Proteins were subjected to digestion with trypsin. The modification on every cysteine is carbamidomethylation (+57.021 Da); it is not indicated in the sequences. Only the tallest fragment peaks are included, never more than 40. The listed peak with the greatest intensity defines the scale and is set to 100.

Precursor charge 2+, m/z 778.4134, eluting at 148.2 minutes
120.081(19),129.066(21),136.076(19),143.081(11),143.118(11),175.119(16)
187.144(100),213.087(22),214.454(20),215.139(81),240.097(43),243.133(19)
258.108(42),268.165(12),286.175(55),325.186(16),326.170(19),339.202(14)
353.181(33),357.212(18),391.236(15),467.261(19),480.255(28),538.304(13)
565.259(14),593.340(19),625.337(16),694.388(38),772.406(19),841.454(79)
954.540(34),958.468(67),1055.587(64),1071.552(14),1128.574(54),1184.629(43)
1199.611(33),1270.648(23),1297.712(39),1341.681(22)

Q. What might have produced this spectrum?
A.
1. TLAAAGIGEFSFMLK, firm

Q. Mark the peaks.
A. 391.236 -> y3, 538.304 -> y4, 625.337 -> y5, 772.406 -> y6, 958.468 -> y8, 1071.552 -> y9, 1128.574 -> y10, 1199.611 -> y11, 1270.648 -> y12, 1341.681 -> y13, 215.139 -> b2, 286.175 -> b3, 357.212 -> b4, 268.165 -> b3-H2O, 339.202 -> b4-H2O, 467.261 -> b6-H2O, 187.144 -> a2, 129.066 -> int. AG, 143.081 -> int. AA, 120.081 -> immonium F

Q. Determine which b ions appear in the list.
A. b2, b3 and b4.